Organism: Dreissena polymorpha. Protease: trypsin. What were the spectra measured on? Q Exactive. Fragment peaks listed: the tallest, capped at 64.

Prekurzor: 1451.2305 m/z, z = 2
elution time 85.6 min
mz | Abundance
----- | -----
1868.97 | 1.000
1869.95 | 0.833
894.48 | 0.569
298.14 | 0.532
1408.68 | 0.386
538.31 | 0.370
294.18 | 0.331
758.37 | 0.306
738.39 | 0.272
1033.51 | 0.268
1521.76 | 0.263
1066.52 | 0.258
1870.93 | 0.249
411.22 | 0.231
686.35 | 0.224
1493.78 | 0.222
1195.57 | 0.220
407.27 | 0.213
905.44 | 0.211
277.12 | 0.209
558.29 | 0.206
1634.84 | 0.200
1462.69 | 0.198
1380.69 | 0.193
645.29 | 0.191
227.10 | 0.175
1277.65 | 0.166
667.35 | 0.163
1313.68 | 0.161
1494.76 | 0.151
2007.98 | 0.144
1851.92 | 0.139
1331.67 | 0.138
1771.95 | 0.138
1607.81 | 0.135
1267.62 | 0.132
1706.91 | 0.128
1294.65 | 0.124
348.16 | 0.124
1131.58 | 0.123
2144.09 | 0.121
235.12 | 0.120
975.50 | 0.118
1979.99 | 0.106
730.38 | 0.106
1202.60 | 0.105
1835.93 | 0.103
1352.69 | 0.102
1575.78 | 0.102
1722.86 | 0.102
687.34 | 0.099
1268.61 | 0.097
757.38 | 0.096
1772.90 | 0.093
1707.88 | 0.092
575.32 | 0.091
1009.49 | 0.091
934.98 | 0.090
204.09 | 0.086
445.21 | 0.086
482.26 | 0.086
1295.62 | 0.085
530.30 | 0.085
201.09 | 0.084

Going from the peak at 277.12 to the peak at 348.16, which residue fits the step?
For a gap of 71.04, the match is alanine (A), with residue mass 71.04.

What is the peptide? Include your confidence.
FEAPEALFQPHLINVEGDGVAEMLFK (secure)

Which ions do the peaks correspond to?
mz,ion
1868.97,y17
894.48,y8
298.14,internal EAP
1408.68,y13
538.31,y4
294.18,y2
758.37,b7
738.39,y6
1033.51,b9
1521.76,y14
1066.52,y10
411.22,internal PEAL
686.35,internal PEALFQ
1493.78,b13
1195.57,y11
407.27,y3
905.44,b8
277.12,b2
558.29,internal PEALF
1634.84,y15
1380.69,b12
645.29,b6
227.10,internal PE
1277.65,y23²⁺
667.35,y5
2007.98,b18
1851.92,y17-NH3
1607.81,b14
1267.62,b11
1706.91,b15
1294.65,y12
348.16,b3
2144.09,y19
235.12,internal PH
1979.99,y18-NH3
730.38,a7
1835.93,b16
1352.69,a12
1009.49,y9
934.98,y17²⁺
445.21,b4
1295.62,b24-H2O²⁺
201.09,internal EA

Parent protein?
Actin-related protein 2 (DPMN_071390, A0A9D3Z2V3), residues 259 to 284.

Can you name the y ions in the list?
y2, y3, y4, y5, y6, y8, y9, y10, y11, y12, y13, y14, y15, y17, y19 and y23.